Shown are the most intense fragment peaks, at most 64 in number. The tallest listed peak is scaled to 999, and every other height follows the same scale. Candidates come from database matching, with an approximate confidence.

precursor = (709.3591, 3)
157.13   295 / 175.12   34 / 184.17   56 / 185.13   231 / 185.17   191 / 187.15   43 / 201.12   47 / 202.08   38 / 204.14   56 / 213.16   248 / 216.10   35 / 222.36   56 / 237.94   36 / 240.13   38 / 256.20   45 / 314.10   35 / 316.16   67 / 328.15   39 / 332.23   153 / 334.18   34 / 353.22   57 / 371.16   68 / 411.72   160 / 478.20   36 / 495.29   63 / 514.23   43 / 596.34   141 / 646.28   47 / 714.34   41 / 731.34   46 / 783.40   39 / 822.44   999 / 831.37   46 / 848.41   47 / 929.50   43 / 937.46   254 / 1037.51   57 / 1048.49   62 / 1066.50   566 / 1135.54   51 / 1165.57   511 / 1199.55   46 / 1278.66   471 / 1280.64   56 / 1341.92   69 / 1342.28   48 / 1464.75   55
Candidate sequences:
#1 IANSEFSVLVEDPETYKK[Carbamidomethyl] - 0.50
#2 IANSEFSVLVEDPETYK[Carbamidomethyl]K - 0.20
The doubt is over which residue is modified.
Annotated peaks, assuming the first: 157.13 [a2]; 185.13 [b2]; 185.17 [internal VL-CO]; 202.08 [internal NS]; 204.14 [y1]; 213.16 [internal VL]; 316.16 [internal FSV-H2O]; 328.15 [internal PET]; 332.23 [y2]; 334.18 [internal FSV]; 411.72 [y6²⁺]; 478.20 [internal NSEF]; 495.29 [y3]; 596.34 [y4]; 731.34 [b7-H2O]; 822.44 [y6]; 831.37 [b8-NH3]; 848.41 [b8]; 937.46 [y7]; 1048.49 [y8-H2O]; 1066.50 [y8]; 1165.57 [y9]; 1278.66 [y10]; 1464.75 [y12]

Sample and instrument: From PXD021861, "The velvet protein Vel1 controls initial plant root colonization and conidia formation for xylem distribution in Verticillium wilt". Sample species: Verticillium dahliae JR2. enzyme=trypsin. Instrument of acquisition: Q Exactive HF. Fragment m/z values are singly charged equivalents where a charge could be assigned, and as recorded otherwise.